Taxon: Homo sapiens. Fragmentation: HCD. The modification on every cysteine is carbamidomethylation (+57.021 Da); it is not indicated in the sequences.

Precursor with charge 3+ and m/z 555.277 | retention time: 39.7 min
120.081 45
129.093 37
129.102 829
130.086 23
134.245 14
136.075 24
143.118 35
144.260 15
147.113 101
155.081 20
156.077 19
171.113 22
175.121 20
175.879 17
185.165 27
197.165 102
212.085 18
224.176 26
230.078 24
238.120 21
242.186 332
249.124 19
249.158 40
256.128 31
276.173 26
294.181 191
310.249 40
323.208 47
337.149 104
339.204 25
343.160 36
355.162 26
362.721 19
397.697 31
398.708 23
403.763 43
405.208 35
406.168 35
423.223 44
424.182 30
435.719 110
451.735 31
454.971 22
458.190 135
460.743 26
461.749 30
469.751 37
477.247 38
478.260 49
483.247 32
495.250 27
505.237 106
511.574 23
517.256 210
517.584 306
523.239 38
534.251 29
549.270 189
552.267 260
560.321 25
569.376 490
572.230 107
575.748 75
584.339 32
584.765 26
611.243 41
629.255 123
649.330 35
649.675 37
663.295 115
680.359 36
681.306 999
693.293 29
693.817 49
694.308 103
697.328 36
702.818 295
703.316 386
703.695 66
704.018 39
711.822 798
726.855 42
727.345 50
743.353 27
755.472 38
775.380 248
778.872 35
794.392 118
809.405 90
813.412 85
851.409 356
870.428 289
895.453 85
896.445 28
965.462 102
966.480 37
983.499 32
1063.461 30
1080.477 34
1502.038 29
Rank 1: KIPGTSNN[+0.9840]GLEEEFK - likely; or KIPGTSN[+0.9840]NGLEEEFK - unlikely
Too few site-determining ions to place the modification firmly.
Observed mass: 1662.809 Da
Fragment annotation (top candidate): 681.306 y5 | 129.102 y1-18 | 711.822 y13^2 | 703.316 y13-17^2 | 851.409 y7 | 242.186 b2 | 702.818 y13-18^2 | 870.428 b9 | 552.267 y4 | 294.181 y2 | 549.270 prec-18^3 | 794.392 y6 | 663.295 y12^2 | 435.719 b9^2 | 572.230 internal PGTSNN[+0.9840] | 147.113 y1 | 813.412 b8 | 575.748 y10-17^2 | 120.081 immonium F | 423.223 y3 | 249.158 b5^2 | 966.480 b10-17 | 343.160 internal PGTS | 405.208 y3-18 | 143.118 internal GL-28 | 1080.477 y9 | 584.339 b6 | 256.128 internal PGT | 397.697 y6^2 | 1063.461 y9-17 | 534.251 y4-18 | 224.176 b2-18 | 230.078 internal NN[+0.9840] | 130.086 y1-17 | 171.113 internal GL | 238.120 internal PGT-18 | 155.081 internal PG